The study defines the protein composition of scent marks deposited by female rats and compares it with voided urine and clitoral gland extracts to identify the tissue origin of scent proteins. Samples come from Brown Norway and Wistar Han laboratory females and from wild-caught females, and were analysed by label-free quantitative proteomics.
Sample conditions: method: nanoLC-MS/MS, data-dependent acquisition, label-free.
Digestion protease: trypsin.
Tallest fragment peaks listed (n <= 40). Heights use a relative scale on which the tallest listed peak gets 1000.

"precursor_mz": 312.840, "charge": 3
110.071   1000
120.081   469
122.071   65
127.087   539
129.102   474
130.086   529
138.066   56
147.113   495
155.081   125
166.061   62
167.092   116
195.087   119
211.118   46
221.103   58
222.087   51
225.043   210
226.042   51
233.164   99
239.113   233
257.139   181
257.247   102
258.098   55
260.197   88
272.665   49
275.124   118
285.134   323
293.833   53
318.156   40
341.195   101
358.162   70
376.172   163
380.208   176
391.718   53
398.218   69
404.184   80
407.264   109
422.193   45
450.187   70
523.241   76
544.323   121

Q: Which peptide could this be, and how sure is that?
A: GPTHHFIK (firm, 99%)

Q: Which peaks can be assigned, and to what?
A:
immonium H	110.071
a2	127.087
y1-17	130.086
y1	147.113
y1-18	129.102
immonium F	120.081
HF internal	285.134
TH internal	239.113
HF-28 internal	257.139
THH internal	376.172
b2	155.081
y4	544.323
HH internal	275.124
y3	407.264
y5(2+)	341.195
y2	260.197
THHF internal	523.241
THH-18 internal	358.162
HFI internal	398.218
TH-18 internal	221.103
y7(3+)	293.833
y6(2+)	391.718
y4(2+)	272.665
TH-28 internal	211.118
HHF internal	422.193